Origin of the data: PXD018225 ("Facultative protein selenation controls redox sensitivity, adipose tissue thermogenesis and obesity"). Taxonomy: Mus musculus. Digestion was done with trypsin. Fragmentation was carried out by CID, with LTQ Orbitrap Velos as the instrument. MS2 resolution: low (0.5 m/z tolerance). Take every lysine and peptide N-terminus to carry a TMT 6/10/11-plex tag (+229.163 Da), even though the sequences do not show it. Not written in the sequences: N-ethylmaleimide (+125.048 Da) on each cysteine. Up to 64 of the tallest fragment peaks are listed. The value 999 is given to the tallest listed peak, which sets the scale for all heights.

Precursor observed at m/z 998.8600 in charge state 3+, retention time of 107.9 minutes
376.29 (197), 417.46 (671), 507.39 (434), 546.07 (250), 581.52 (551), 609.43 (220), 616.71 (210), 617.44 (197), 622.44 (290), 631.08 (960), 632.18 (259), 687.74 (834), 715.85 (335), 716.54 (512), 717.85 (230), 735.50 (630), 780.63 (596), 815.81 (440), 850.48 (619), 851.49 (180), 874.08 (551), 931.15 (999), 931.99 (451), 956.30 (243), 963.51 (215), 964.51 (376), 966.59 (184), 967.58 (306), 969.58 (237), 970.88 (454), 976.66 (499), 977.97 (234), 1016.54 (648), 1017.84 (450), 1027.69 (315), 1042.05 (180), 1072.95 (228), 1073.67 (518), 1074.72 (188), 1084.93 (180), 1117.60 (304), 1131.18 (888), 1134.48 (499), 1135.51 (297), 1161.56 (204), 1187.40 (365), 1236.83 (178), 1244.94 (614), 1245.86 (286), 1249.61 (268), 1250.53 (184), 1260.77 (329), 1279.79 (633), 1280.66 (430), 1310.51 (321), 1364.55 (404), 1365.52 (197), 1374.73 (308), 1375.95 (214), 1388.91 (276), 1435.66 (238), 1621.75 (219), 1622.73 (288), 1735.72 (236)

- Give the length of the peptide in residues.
  It has 21 residues.

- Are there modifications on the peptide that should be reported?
  None.

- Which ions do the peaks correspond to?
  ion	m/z
y1	376.29
y2	507.39
y3	622.44
y4	735.50
y5	850.48
y6	963.51
y8	1134.48
y9	1249.61
y10	1364.55
y11	1435.66
y13	1621.75
b3^2+	417.46
b5^2+	546.07
b6	1161.56
b6^2+	581.52
b7	1260.77
b7^2+	631.08
b8^2+	687.74
b9^2+	715.85
b10^2+	780.63
b11^2+	815.81
b13^2+	931.15
b15^2+	1016.54
b18^2+	1187.40
b19^2+	1244.94
b20^2+	1310.51
y5 13C	851.49
y8 13C	1135.51
y9 13C	1250.53
y10 13C	1365.52

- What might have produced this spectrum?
  MKDWAAVLGEADDGNLDLDMK [99%]

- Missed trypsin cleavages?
  Uncut after K2; total 1.

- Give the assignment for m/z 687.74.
  The peak at m/z 687.74 belongs to b8^2+, i.e. the first 8 residues (MKDWAAVL), charge 2+.